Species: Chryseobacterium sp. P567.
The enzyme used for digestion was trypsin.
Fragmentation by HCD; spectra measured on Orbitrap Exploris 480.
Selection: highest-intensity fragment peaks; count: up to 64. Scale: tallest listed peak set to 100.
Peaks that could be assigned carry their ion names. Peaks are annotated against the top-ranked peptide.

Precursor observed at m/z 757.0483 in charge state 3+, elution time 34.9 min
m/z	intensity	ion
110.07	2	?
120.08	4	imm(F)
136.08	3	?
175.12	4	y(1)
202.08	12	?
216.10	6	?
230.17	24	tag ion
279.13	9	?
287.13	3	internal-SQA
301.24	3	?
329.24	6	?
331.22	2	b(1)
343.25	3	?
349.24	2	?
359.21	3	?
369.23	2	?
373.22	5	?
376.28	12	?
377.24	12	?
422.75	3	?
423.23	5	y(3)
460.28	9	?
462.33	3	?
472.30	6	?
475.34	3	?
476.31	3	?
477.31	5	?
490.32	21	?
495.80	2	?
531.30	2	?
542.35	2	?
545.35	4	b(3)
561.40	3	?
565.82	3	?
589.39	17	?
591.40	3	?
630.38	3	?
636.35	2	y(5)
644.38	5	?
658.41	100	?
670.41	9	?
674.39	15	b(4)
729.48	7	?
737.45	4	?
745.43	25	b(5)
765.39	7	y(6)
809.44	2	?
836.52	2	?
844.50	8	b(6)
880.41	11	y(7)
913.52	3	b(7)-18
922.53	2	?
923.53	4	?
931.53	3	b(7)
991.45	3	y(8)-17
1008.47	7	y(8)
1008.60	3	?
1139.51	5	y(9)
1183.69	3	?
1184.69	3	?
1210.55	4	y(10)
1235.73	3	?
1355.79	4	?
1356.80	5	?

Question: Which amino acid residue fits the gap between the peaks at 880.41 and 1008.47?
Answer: Spacing 128.06 -> glutamine (Q), residue mass 128.06.

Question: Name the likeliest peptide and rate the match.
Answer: [TMT6plex]-TTIEAVSQAMQN[Deamidated]ENVTFR
Assignment confidence: almost certain, 98%